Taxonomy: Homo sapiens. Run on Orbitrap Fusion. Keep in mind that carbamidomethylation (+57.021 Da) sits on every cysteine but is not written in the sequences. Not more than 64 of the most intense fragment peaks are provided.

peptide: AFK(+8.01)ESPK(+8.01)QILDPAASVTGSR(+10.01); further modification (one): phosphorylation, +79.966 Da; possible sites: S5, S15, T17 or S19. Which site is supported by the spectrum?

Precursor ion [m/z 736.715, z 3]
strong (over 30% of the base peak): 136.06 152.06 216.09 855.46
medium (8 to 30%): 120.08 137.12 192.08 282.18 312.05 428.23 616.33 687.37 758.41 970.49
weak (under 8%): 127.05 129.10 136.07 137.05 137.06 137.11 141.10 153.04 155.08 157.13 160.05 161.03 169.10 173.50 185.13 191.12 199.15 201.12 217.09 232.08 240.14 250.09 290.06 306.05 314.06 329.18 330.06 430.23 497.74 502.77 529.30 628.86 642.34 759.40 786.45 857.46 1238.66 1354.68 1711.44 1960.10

Site: S5. Peptide: AFK(+8.01)ES(+79.97)PK(+8.01)QILDPAASVTGSR(+10.01). The site that agrees with y6 at 616.33, y7 at 687.37 and y9 at 855.46 is S5 and not S15. y6 at 616.33, y7 at 687.37 and y9 at 855.46: consistent with S5, not with T17. y6 at 616.33, y7 at 687.37 and y9 at 855.46 can be explained by S5 but not by S19.

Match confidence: 99%
What each peak is: 185.13 (y1), 329.18 (y3), 430.23 (y4), 529.30 (y5), 616.33 (y6), 687.37 (y7), 758.41 (y8), 855.46 (y9), 428.23 (y9++), 970.49 (y10), 1238.66 (b10), 786.45 (b7-H3PO4), 497.74 (b8-H2O++), 191.12 (a2), 240.14 (int(PAA)), 120.08 (immonium F)